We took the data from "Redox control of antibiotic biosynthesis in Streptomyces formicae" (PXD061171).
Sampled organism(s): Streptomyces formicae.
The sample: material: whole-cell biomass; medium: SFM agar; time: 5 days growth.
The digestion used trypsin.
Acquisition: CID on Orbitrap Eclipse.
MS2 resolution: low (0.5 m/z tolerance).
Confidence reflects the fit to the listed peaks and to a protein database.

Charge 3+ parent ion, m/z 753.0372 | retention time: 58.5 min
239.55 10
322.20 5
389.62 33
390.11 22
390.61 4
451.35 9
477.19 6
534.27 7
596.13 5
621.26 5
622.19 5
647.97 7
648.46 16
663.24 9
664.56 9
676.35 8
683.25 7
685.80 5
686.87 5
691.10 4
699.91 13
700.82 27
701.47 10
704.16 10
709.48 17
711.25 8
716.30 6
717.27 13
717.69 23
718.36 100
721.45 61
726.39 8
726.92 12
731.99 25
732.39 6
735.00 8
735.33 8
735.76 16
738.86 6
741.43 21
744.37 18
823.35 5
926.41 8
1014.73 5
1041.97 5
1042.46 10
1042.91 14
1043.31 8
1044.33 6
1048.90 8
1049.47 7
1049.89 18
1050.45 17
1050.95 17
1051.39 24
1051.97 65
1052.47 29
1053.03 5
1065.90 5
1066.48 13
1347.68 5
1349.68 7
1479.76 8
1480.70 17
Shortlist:
1. [TMTpro]-TSGLC[Carbamidomethyl]NELGGADGQDRFR [99%]
Theoretical neutral mass: 2256.0878 Da | Bond coverage: 9 of 17 | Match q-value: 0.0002 | Taxon: Streptomyces formicae
Peak identities:
721.45: y5
389.62: y6^2
717.69: y13^2
1066.48: b7
1042.46: b17^2
239.55: y3^2
663.24: b4
1479.76: b12
926.41: y17^2
1049.47: b7-NH3
1347.68: b11-NH3
823.35: b5
322.20: y2